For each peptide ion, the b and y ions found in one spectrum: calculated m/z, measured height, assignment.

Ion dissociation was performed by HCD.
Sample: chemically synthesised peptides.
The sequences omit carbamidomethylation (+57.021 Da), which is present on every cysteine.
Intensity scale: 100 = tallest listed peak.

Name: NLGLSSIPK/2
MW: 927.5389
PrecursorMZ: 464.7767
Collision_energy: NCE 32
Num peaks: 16
147.113 6 y1
228.134 32 b2
244.166 100 y2
266.160 1 y5 2+
285.156 10 b3
322.703 1 y6 2+
357.250 4 y3
398.240 1 b4
407.755 1 y8 2+
444.282 5 y4
485.272 1 b5
531.314 16 y5
572.304 1 b6
644.398 8 y6
701.419 59 y7
814.503 2 y8

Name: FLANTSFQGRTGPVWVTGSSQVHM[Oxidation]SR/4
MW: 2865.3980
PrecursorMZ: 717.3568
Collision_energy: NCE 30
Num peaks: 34
175.119 15 y1
261.160 100 b2
273.626 4 y4 2+
332.197 15 b3
409.186 16 y3
430.706 6 y7 2+
474.222 5 y8 2+
502.733 15 y9 2+
546.245 39 y4
553.256 39 y10 2+
602.791 15 y11 2+
645.314 16 y5
653.327 15 y18 3+
689.349 15 b13 2+
695.830 24 y12 2+
696.013 5 y19 3+
745.364 12 y13 2+
773.372 16 y6
774.047 19 y21 3+
807.729 20 y22 3+
822.402 13 y15 2+
845.743 27 y23 3+
860.404 35 y7
869.422 69 y24 3+
909.446 7 b8
947.436 22 y8
979.487 5 y18 2+
1004.458 44 y9
1043.516 11 y19 2+
1105.505 65 y10
1117.050 6 y20 2+
1160.566 6 y21 2+
1204.574 15 y11
1390.653 6 y12

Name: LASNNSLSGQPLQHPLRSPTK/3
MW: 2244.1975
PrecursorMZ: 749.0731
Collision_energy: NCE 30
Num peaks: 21
147.113 6 y1
185.128 27 b2
272.160 8 b3
345.213 5 y3
432.245 4 y4
500.246 5 b5
588.346 4 y5
637.372 35 y11 2+
701.402 4 y12 2+
729.912 31 y13 2+
773.428 100 y14 2+
798.483 33 y7
829.970 46 y15 2+
873.487 49 y16 2+
930.508 28 y17 2+
935.542 12 y8
972.474 8 b10
987.529 14 y18 2+
1031.045 34 y19 2+
1066.564 11 y20 2+
1273.738 14 y11